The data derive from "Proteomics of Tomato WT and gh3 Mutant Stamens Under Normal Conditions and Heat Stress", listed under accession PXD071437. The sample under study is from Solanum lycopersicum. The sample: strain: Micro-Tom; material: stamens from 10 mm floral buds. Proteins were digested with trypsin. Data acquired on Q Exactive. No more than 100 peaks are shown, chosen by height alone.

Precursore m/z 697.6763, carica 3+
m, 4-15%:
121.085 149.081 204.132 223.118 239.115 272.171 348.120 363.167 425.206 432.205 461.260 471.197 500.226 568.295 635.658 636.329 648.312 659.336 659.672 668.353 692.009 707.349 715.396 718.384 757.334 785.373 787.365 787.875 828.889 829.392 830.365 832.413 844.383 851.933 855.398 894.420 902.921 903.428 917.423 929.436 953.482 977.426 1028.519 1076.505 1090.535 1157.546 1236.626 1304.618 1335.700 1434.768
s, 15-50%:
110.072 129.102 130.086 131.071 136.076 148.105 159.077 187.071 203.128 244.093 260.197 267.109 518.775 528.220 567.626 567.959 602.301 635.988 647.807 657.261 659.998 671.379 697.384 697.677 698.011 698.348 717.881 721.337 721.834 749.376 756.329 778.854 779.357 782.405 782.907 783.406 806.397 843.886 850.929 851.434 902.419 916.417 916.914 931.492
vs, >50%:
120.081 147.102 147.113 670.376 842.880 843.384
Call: DAGFHEVVAEDRTEQFIK (99%)
Monoisotopic mass: 2090.0069 Da
Mass error: +0.1 ppm
Explained intensity: 61%
Bond coverage: 13 of 17
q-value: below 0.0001
Observed mass: 2090.007 Da
Ion assignments: 110.072 imm. H | 120.081 imm. F | 121.085 imm. F 13C | 129.102 y1-H2O | 130.086 y1-NH3 | 147.113 y1 | 159.077 a2 | 187.071 b2 | 239.115 int HE-CO | 244.093 b3 | 260.197 y2 | 267.109 int HE | 461.260 y7^2 | 471.197 int GFHE | 500.226 a5 | 518.775 y8^2 | 528.220 b5 | 635.658 y16^3 | 635.988 y16^3 13C | 636.329 y16^3 13C2 | 657.261 b6 | 659.336 y11-H2O^2 | 668.353 y11^2 | 692.009 parent-NH3^3 | 697.677 parent^3 | 698.011 parent^3 13C | 698.348 parent^3 13C2 | 717.881 y12^2 | 718.384 y12^2 13C | 756.329 b7 | 757.334 b7 13C | 778.854 b14^2 | 779.357 b14^2 13C | 782.405 y13^2 | 782.907 y13^2 13C | 783.406 y13^2 13C2 | 842.880 b15^2 | 843.384 b15^2 13C | 843.886 b15^2 13C2 | 844.383 b15^2 13C3 | 850.929 y14^2 | 851.434 y14^2 13C | 851.933 y14^2 13C2 | 855.398 b8 | 916.417 b16^2 | 916.914 b16^2 13C | 917.423 b16^2 13C2 | 1236.626 y10 | 1335.700 y11 | 1434.768 y12